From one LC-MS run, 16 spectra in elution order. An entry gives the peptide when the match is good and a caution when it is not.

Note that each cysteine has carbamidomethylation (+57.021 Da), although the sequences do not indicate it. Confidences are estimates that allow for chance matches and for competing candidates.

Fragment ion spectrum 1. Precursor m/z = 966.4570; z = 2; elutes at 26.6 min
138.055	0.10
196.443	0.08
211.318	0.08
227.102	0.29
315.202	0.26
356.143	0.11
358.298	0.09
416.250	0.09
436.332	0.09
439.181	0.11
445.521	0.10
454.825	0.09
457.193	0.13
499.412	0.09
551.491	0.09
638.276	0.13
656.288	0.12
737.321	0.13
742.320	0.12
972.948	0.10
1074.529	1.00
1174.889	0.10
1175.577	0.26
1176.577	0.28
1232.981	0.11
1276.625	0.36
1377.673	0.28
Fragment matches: 315.202 = y_3 +PAK, 416.250 = y_4 +T, 1074.529 = y_10, 1175.577 = y_11 +T, 1276.625 = y_12 +T, 1377.673 = y_13 +T, 656.288 = b_7, 638.276 = b_7-H2O, 227.102 = internal-PE, 356.143 = internal-PEE, 457.193 = internal-PEET, 1176.577 = y_11 isotope
Likeliest peptide: AAGPEETTTPETETTTPAK
ID confidence: probable, 90%
Intensity explained: 69% | Bond coverage: 6 of 18 | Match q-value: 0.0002 | Stretches of unproven order: A1-E6, P10-T15, P17-K19

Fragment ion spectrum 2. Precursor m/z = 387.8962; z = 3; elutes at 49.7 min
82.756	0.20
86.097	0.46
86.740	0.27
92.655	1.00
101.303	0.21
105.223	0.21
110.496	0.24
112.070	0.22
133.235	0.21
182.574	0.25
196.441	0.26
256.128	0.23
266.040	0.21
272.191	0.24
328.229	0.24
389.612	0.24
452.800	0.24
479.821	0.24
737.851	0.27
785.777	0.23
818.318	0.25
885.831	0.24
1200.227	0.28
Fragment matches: 272.191 = y_4²⁺, 86.097 = immonium L/I
Likeliest peptide: KDFIDVLRR
ID confidence: uncertain, 60%
Runners-up: another sequence or form, uncertain, 40%

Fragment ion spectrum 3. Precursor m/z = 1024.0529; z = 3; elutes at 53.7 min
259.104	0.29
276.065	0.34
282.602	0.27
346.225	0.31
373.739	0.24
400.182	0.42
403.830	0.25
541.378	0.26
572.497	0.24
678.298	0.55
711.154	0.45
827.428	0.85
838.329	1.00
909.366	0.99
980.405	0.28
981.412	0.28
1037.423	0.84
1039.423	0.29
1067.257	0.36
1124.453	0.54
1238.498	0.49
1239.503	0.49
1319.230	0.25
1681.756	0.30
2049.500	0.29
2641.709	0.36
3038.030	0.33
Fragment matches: 678.298 = y_5, 838.329 = y_6 +C, 909.366 = y_7 +A, 980.405 = y_8 +A, 1037.423 = y_9 +G, 1124.453 = y_10 +S, 1238.498 = y_11 +N, 400.182 = b_4, 259.104 = internal-NSG, 276.065 = internal-CD, 981.412 = y_8 isotope, 1239.503 = y_11 isotope
Likeliest peptide: INDGICDCCDTTDEYNSGAACQNTCR
ID confidence: probable, 90%
Intensity explained: 56% | Bond coverage: 8 of 25 | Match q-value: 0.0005 | Stretches of unproven order: I1-G4, I5-Y15, Q22-R26

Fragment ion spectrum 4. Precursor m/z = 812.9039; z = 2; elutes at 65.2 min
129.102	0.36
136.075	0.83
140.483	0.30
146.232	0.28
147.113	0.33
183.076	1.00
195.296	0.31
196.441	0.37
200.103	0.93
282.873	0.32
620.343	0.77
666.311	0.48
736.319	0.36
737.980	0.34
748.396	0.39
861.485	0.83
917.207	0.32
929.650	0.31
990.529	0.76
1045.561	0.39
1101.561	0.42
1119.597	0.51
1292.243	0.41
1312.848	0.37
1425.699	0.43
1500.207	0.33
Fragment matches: 147.113 = y_1 +K, 620.343 = y_5, 748.396 = y_6 +Q, 861.485 = y_7 +L, 990.529 = y_8 +E, 1425.699 = y_12, 200.103 = b_2 +AQ, 129.102 = y_1-H2O, 1101.561 = y_9-NH3, 183.076 = b_2-NH3, 136.075 = immonium Y
Likeliest peptide: AQGSYQELQTMQIK
ID confidence: probable, 90%
Intensity explained: 57% | Bond coverage: 6 of 13 | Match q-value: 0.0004 | Stretches of unproven order: A1-Q2, G3-Q6, T10-I13

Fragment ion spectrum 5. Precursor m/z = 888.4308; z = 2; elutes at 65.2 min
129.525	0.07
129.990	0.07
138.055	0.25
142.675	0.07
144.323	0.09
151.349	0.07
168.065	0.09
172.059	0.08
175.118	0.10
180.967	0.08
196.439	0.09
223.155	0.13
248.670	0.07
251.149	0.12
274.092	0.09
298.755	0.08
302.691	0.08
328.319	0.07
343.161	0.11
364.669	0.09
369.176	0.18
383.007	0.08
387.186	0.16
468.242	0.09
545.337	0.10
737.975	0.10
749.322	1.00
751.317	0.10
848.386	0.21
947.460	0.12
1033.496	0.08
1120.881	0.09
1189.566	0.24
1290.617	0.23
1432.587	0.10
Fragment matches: 175.118 = y_1 +R, 749.322 = y_6, 848.386 = y_7 +V, 947.460 = y_8 +V, 1189.566 = y_10 +NQ, 1290.617 = y_11 +T, 387.186 = b_4, 369.176 = b_4-H2O, 468.242 = b_5-H2O
Likeliest peptide: DGITVTNQVVPESCTR
ID confidence: probable, 90%
Intensity explained: 49% | Bond coverage: 7 of 15 | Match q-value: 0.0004 | Stretches of unproven order: D1-T4, N7-Q8, P11-T15

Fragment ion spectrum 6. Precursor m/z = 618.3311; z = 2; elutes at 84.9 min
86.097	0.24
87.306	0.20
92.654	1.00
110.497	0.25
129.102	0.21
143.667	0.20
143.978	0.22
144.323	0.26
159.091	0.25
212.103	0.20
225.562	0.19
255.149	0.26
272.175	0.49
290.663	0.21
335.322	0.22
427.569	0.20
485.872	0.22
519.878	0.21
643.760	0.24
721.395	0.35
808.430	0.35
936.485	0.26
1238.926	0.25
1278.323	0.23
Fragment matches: 721.395 = y_7, 808.430 = y_8 +S, 936.485 = y_9 +Q, 272.175 = a_2, 86.097 = immonium L/I, 159.091 = immonium W
Likeliest peptide: WIQSGVVSFGR
ID confidence: probable, 90%
Intensity explained: 29% | Bond coverage: 3 of 10 | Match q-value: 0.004 | Stretches of unproven order: W1-I2, G5-R11

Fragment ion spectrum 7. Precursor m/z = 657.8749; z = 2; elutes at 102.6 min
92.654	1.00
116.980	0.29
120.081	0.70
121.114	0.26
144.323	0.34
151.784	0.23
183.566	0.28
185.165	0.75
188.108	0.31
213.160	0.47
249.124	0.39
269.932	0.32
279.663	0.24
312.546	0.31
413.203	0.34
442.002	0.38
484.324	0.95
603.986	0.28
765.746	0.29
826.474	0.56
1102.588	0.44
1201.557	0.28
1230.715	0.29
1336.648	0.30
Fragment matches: 484.324 = y_4, 826.474 = y_8, 1102.588 = y_10 +FE, 213.160 = b_2 +VI, 185.165 = a_2, 120.081 = immonium F
Likeliest peptide: VIFEGGLDPIVR
ID confidence: probable, 90%
Intensity explained: 39% | Bond coverage: 3 of 11 | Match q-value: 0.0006 | Stretches of unproven order: V1-I2, F3-E4, G5-D8, P9-R12

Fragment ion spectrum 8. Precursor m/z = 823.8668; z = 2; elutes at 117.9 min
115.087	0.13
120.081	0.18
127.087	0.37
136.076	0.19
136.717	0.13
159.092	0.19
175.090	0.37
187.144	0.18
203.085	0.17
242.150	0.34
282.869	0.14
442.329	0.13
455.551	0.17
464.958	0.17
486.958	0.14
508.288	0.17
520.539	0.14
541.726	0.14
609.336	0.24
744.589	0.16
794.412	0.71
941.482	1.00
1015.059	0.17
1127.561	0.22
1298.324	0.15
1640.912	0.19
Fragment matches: 508.288 = y_4, 609.336 = y_5 +T, 794.412 = y_7 +GQ, 941.482 = y_8 +F, 1127.561 = y_9 +W, 203.085 = b_2 +AM, 175.090 = a_2, 120.081 = immonium F, 136.076 = immonium Y, 159.092 = immonium W
Likeliest peptide: AMDSDWFGQTYLGR
ID confidence: probable, 90%
Intensity explained: 55% | Bond coverage: 6 of 13 | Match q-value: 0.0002 | Stretches of unproven order: A1-M2, D3-D5, G8-Q9, Y11-R14

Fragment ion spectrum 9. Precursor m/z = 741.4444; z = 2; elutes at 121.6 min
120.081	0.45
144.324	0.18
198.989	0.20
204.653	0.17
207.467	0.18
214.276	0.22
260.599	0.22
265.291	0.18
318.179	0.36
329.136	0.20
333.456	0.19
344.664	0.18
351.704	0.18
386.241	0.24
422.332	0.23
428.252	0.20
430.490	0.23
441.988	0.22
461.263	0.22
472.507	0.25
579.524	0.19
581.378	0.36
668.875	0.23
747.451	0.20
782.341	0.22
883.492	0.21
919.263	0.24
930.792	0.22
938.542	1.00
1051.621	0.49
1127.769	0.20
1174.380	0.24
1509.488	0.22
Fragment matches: 581.378 = y_5, 938.542 = y_8 +TQQ, 1051.621 = y_9 +L, 318.179 = b_3 +FGL, 461.263 = y_8-NH3²⁺, 883.492 = b_8-H2O, 120.081 = immonium F
Likeliest peptide: FGLLLTQQPRPVL
ID confidence: probable, 90%
Intensity explained: 36% | Bond coverage: 4 of 12 | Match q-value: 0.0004 | Stretches of unproven order: F1-L3, T6-Q8, P9-L13

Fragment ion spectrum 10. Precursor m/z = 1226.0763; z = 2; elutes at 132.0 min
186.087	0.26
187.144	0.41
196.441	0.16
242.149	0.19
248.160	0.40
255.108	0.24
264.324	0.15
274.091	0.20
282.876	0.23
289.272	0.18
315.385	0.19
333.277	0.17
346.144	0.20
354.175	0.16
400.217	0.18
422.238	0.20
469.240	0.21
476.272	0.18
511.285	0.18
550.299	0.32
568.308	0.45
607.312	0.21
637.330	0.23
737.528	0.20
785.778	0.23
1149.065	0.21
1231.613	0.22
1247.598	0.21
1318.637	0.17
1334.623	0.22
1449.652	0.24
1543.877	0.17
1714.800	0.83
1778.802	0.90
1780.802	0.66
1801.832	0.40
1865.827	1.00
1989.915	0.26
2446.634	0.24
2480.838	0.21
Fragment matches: 248.160 = y_2 +TK, 476.272 = y_4 +EV, 607.312 = y_5 +M, 1231.613 = y_10, 1318.637 = y_11 +S, 1778.802 = y_15, 1865.827 = y_16 +S, 400.217 = b_4, 1714.800 = y_15-CH4SO, 1801.832 = y_16-CH4SO, 469.240 = b_5-H2O, 568.308 = b_6-H2O, 187.144 = a_2, 346.144 = internal-PM(+15.99)T
Likeliest peptide: TLQGSVSPM(+15.99)TDSFYNTVMEVTK
ID confidence: probable, 85%
Runners-up: TLQGSVSPMTDSFYNTVM(+15.99)EVTK, outside chance, 5%
Intensity explained: 49% | Bond coverage: 8 of 21 | Stretches of unproven order: T1-G4, S5-V6, P8-D11, F13-V17, E19-V20, T21-K22

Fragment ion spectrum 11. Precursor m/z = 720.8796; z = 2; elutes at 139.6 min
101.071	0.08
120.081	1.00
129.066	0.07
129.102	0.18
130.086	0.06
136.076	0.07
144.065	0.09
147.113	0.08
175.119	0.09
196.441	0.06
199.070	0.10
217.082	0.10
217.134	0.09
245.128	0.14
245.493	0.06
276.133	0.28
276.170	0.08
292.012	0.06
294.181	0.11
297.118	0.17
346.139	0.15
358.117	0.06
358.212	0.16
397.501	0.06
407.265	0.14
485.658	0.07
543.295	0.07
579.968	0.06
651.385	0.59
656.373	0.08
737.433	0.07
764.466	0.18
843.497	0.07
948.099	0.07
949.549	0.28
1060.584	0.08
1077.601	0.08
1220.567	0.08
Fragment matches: 147.113 = y_1 +K, 294.181 = y_2 +F, 407.265 = y_3 +L, 651.385 = y_5 +PF, 764.466 = y_6 +L, 949.549 = y_8 +GQ, 1077.601 = y_9 +Q, 217.082 = b_2 +DT, 129.102 = y_1-H2O, 130.086 = y_1-NH3, 276.170 = y_2-H2O, 1060.584 = y_9-NH3, 199.070 = b_2-H2O, 346.139 = b_3-H2O, 217.134 = internal-PF-CO, 245.128 = internal-PF, 276.133 = internal-FQ, 358.212 = internal-LPF, 101.071 = immonium Q, 120.081 = immonium F
Likeliest peptide: DTFQGQLPFLFK
ID confidence: secure, 99%
Intensity explained: 74% | Bond coverage: 8 of 11 | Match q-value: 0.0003 | Stretches of unproven order: D1-T2, G5-Q6, P8-F9

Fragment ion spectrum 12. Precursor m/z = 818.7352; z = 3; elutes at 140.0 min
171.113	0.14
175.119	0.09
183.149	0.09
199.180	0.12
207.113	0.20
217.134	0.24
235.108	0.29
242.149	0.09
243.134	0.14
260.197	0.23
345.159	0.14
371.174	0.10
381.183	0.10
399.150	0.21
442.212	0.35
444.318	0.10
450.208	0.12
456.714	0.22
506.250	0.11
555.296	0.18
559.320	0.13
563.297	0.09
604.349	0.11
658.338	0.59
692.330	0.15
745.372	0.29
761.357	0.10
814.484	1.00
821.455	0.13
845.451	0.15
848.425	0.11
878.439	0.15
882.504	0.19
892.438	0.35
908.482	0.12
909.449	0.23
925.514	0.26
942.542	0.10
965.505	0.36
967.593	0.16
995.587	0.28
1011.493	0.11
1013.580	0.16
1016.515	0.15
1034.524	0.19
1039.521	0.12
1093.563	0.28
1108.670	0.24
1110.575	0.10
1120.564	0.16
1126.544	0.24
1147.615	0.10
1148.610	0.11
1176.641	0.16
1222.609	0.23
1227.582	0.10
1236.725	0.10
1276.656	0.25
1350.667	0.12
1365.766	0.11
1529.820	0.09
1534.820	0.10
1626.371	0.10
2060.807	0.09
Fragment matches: 260.197 = y_2 +LK, 658.338 = y_6, 745.372 = y_7 +S, 892.438 = y_8 +F, 1039.521 = y_9 +F, 1126.544 = y_10 +S, 171.113 = b_2 +GL, 1011.493 = y_18-H2O²⁺
Likeliest peptide: GLPFTATHEQVFSFFSPGEDLK
ID confidence: probable, 90%
Intensity explained: 18% | Bond coverage: 7 of 21 | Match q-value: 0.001 | Stretches of unproven order: G1-L2, P3-F12, P17-D20, L21-K22

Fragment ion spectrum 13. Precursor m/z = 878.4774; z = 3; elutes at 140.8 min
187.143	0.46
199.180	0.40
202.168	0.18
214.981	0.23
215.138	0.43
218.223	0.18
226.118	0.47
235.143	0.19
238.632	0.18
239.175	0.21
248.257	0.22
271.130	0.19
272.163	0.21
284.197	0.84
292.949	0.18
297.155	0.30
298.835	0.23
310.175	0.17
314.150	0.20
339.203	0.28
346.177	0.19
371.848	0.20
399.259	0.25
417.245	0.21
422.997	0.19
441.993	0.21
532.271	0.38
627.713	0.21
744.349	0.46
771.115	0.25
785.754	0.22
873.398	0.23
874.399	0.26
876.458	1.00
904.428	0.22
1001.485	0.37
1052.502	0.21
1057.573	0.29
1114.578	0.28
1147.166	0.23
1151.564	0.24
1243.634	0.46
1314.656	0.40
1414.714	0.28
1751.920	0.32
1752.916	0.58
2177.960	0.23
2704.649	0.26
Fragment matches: 417.245 = y_3 +ELR, 532.271 = y_4 +D, 744.349 = y_6 +PD, 873.398 = y_7 +E, 1001.485 = y_8 +K, 1114.578 = y_9 +L, 1314.656 = y_11 +EA, 1751.920 = y_15, 876.458 = y_15²⁺, 284.197 = b_3 +VAL, 339.203 = internal-IPQ, 874.399 = y_7 isotope, 1752.916 = y_15 isotope
Likeliest peptide: VALIEEGGIPQLVEALKEPDDELR
ID confidence: probable, 90%
Intensity explained: 39% | Bond coverage: 9 of 23 | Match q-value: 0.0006 | Stretches of unproven order: V1-L3, I4-I9, P10-V13, E14-A15, P19-D20, E22-R24

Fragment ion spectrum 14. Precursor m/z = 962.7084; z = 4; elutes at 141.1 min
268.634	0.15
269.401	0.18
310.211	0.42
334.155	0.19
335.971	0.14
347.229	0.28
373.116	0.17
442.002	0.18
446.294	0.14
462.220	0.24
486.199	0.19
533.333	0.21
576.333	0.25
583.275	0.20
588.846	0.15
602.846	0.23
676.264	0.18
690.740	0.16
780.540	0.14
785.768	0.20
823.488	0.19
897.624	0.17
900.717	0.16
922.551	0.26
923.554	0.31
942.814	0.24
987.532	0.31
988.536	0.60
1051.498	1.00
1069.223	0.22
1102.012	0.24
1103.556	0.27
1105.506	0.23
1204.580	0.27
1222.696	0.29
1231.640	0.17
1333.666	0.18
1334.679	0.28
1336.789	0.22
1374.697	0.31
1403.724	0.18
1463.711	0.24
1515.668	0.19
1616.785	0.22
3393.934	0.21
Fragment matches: 462.220 = y_4, 1105.506 = y_9, 1204.580 = y_10 +V, 1374.697 = y_12 +GL, 1616.785 = y_15 +GNA, 1051.498 = y_19²⁺, 1102.012 = y_20²⁺ +T, 310.211 = b_3-H2O, 1515.668 = b_15-NH3, 373.116 = internal-PDC, 486.199 = internal-PDCL
Likeliest peptide: LTLACGGIAMNSIDDLTPDCLGNAGLVYEHTLGEEK
ID confidence: uncertain, 60%
Runners-up: another sequence or form, uncertain, 40%

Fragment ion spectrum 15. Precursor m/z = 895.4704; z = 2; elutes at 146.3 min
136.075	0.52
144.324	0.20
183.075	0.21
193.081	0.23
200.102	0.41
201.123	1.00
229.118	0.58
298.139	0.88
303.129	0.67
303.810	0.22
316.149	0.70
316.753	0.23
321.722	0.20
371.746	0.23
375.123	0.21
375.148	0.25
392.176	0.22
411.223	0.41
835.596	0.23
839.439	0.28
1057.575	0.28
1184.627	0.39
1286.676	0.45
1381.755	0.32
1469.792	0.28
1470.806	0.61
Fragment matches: 193.081 = y_2 +SS, 392.176 = y_4 +AQ, 229.118 = b_2 +DL, 316.149 = b_3 +S, 1184.627 = b_10, 1469.792 = b_13 +TLA, 303.129 = y_3-H2O, 375.148 = y_4-NH3, 298.139 = b_3-H2O, 411.223 = b_4-H2O, 201.123 = a_2, 200.102 = internal-AQ, 136.075 = immonium Y
Likeliest peptide: DLSLYTLLHQTLAQSS
ID confidence: probable, 90%
Intensity explained: 64% | Bond coverage: 6 of 15 | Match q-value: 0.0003 | Stretches of unproven order: D1-L2, L4-Q10, T11-L12

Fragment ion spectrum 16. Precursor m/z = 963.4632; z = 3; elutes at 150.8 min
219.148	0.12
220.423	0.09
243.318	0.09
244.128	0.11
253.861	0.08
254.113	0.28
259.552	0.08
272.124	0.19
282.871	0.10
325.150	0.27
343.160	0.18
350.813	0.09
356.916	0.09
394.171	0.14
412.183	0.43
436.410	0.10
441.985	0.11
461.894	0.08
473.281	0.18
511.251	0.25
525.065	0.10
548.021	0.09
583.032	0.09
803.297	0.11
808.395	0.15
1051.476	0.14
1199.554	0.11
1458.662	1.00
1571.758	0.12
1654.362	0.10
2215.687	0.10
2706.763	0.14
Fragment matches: 473.281 = y_5, 808.395 = y_8 +GYD, 1051.476 = y_10 +DQ, 1458.662 = y_13 +PYF, 1571.758 = y_14 +L, 272.124 = b_3 +(+42.01)-AGT, 343.160 = b_4 +A, 254.113 = b_3-H2O, 325.150 = b_4-H2O, 412.183 = b_5-H2O, 511.251 = b_6-H2O, 244.128 = a_3
Likeliest peptide: (+42.01)-AGTASVAGEVFVDALPYFDQGYDAAGVR
ID confidence: probable, 90%
Intensity explained: 62% | Bond coverage: 7 of 27 | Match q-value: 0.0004 | Stretches of unproven order: A1-T3, S5-A14, P16-F18, D19-Q20, G21-D23, A24-R28

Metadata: Sample source (organism): Sparus aurata. The sample: material: skin mucus; treatment: hypoxia. Enzymatic digestion was performed using trypsin. Instrument | Q Exactive.